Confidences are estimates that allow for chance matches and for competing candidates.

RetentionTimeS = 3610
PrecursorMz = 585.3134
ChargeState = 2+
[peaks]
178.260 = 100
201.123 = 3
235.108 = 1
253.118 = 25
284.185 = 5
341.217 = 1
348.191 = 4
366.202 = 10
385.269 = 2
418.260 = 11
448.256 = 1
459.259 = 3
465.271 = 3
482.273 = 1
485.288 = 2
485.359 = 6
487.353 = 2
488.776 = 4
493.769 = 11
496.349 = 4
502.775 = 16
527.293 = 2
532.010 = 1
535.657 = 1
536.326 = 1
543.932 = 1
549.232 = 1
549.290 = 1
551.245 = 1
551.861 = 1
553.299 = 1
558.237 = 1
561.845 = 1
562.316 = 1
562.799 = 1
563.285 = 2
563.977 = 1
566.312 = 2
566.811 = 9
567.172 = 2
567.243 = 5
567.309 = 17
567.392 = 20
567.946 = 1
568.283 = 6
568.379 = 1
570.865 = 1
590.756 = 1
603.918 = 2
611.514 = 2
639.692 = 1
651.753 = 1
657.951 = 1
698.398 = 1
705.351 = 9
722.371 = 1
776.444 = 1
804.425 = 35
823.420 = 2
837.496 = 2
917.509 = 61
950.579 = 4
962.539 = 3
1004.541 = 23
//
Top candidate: KAFTEGAVLSF, probability 99%
Modifications: none
Formula: C55H84N12O16
Calculated mass: 1168.6128 Da
Precursor mass error: -0.5 ppm
Explained intensity: 47%
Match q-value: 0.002
Source protein: Broad substrate specificity ATP-binding cassette transporter ABCG2 (ABCG2, Q9UNQ0)
Species: Homo sapiens
Order not fixed by the main ion series: K1-F3, E5-A7
Fragment annotation:
201.123 → internal LS
235.108 → y2-H2O
253.118 → y2
341.217 → internal GAVL
348.191 → y3-H2O
366.202 → y3
448.256 → b4
459.259 → b9^2
465.271 → y4
493.769 → b10-H2O^2
502.775 → b10^2
705.351 → b7
722.371 → y7
804.425 → b8
823.420 → y8
917.509 → b9
1004.541 → b10

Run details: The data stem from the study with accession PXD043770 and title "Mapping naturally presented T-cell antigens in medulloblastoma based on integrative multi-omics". The sample analysed here came from Homo sapiens. Experimental condition: material: brain tumor tissue; clinical group: medulloblastoma; extract: HLA class I immunoprecipitation (W6/32). The peptides under study were measured in the absence of a protease digestion step. Precursors were fragmented using CID; instrument: Orbitrap Fusion Lumos.